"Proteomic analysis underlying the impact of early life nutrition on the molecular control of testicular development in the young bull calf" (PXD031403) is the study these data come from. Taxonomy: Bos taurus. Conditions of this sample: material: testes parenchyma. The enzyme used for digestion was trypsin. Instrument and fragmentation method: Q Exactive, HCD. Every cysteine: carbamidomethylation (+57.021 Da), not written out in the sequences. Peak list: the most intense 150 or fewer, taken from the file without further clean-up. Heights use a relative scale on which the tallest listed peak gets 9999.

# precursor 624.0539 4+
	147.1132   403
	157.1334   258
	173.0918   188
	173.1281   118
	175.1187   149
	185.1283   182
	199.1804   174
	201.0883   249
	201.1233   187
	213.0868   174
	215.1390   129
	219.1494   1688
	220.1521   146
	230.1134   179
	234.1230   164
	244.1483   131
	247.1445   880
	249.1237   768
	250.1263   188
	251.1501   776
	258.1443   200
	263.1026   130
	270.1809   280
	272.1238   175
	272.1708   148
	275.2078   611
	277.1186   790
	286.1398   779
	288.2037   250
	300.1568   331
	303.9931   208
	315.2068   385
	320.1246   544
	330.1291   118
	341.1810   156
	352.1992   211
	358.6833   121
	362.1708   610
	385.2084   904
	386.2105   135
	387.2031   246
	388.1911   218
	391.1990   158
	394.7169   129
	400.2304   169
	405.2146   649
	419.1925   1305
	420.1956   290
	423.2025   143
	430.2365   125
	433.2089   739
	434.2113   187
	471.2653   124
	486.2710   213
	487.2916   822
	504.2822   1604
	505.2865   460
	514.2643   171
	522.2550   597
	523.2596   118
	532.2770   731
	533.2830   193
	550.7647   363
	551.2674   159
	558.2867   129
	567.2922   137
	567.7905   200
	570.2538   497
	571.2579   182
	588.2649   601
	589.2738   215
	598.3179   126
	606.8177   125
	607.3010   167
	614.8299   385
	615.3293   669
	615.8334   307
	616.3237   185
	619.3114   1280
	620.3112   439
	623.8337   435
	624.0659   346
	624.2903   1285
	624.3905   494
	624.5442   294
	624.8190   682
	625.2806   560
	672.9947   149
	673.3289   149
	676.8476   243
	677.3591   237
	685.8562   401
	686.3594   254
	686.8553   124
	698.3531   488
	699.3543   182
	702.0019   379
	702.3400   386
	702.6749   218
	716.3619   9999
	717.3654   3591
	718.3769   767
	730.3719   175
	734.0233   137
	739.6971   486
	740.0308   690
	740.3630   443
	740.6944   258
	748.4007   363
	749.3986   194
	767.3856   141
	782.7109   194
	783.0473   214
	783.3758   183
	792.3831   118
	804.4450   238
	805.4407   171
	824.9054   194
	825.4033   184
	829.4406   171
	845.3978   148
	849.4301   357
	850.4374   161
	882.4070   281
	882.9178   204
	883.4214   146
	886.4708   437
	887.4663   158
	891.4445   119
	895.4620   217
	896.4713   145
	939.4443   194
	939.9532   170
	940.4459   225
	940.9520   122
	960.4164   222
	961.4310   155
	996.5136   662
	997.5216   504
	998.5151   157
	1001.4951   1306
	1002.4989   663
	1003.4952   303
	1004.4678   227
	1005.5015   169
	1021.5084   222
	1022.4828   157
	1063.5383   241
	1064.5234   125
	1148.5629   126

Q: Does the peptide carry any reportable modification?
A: No modifications to list.

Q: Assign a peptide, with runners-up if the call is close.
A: FEISHIRDLTTGYDDNEPDKK
Assignment confidence: very high
Competing matches: none found

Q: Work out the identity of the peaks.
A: 147.1132 (y1), 275.2078 (y2), 487.2916 (y4), 244.1483 (y4 2+), 616.3237 (y5), 730.3719 (y6), 845.3978 (y7), 423.2025 (y7 2+), 960.4164 (y8), 940.4459 (y16 2+), 672.9947 (y17 3+), 739.6971 (y19 3+), 782.7109 (y20 3+), 277.1186 (b2), 606.8177 (b10 2+), 685.8562 (b12 2+), 767.3856 (b13 2+), 824.9054 (b14 2+), 882.4070 (b15 2+), 939.4443 (b16 2+), 702.0019 (b18 3+), 598.3179 (y5-H2O), 300.1568 (y5-NH3 2+), 676.8476 (b12-H2O 2+), 249.1237 (a2), 250.1263 (a2 isotope), 673.3289 (y17 3+ isotope), 686.3594 (b12 2+ isotope), 686.8553 (b12 2+ 2nd isotope), 702.3400 (b18 3+ isotope), 702.6749 (b18 3+ 2nd isotope), 740.0308 (y19 3+ isotope), 740.3630 (y19 3+ 2nd isotope), 740.6944 (y19 3+ 3rd isotope), 783.0473 (y20 3+ isotope), 783.3758 (y20 3+ 2nd isotope), 825.4033 (b14 2+ isotope), 939.9532 (b16 2+ isotope), 940.9520 (y16 2+ isotope)
Apparently also in the isolation window: VFDGIPPPYDK (2+, m/z 624.32): 247.1445 (b2), 362.1708 (b3), 419.1925 (b4), 522.2550 (y4), 532.2770 (b5), 619.3114 (y5), 716.3619 (y6), 829.4406 (y7), 886.4708 (y8), 1001.4951 (y9), 1148.5629 (y10)